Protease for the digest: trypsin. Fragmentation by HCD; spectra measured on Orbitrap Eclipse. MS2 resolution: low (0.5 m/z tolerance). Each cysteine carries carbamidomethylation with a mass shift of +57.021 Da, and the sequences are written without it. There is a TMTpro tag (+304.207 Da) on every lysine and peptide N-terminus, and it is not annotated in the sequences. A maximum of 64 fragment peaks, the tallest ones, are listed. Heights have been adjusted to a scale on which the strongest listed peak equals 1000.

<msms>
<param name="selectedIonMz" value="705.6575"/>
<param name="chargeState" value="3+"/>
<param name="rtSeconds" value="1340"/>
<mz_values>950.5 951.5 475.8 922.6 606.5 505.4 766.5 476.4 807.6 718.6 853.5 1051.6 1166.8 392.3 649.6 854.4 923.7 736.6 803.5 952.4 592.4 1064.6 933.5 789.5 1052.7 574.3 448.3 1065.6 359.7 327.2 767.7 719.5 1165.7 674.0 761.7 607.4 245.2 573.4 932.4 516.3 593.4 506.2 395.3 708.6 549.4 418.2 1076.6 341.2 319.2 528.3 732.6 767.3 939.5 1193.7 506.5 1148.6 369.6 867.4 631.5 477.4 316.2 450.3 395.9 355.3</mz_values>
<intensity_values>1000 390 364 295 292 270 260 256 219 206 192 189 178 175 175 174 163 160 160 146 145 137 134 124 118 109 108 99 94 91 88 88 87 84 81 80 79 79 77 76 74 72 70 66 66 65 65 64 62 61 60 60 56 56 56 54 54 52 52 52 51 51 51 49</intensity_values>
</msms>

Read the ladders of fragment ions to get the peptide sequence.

The precursor at m/z 705.6575 with charge 3+ has a neutral mass of 2113.951 Da.

y ladder from the C-terminus, baseline water + proton = 19.018:
y(n) 448.3: +429.3 = a gap, left open
y(n) 549.4: +101.1 = T
y(n) 606.5: +57.1 = G
y(n) 766.5: +160.0 = C(+57.02)
y(n) 853.5: +87.0 = S
y(n) 950.5: +97.0 = P
y(n) 1064.6: +114.1 = N
y(n) 1193.7: +129.1 = E
Final y -> MH+: 921.3 = a gap, left open

b series, N-terminal residue first, counted from a proton (1.007):
b1 392.3: +391.3 = S with the terminal +304.21
b2 505.4: +113.1 = L/I
b3 592.4: +87.0 = S
b4 649.6: +57.2 = G
b5 736.6: +87.0 = S
b6 807.6: +71.0 = A
b7 922.6: +115.0 = D
b8 1051.6: +129.0 = E
b9 1165.7: +114.1 = N

Combined: SLSGSADENPSCGT[429.3 Da]. These steps give only the mass of each gap. Mass does not tell L from I, so L stands for either.

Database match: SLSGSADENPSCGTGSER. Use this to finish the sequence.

429.3: GSER, 429.197 by calculation
The peptide's calculated mass is 2113.951 Da.

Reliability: 99%
Marked peaks: 392.3 is b1, 448.3 is y4, 475.8 is y9 2+, 505.4 is b2, 549.4 is y5, 592.4 is b3, 593.4 is b3 13C, 606.5 is y6, 607.4 is y6 13C, 631.5 is b4-H2O, 649.6 is b4, 708.6 is a5, 718.6 is b5-H2O, 719.5 is b5-H2O 13C, 736.6 is b5, 766.5 is y7, 767.3 is y7 13C, 789.5 is b6-H2O, 807.6 is b6, 853.5 is y8, 922.6 is b7, 923.7 is b7 13C, 933.5 is y9-NH3, 950.5 is y9, 951.5 is y9 13C, 1051.6 is b8, 1052.7 is b8 13C, 1064.6 is y10, 1065.6 is y10 13C, 1165.7 is b9, 1193.7 is y11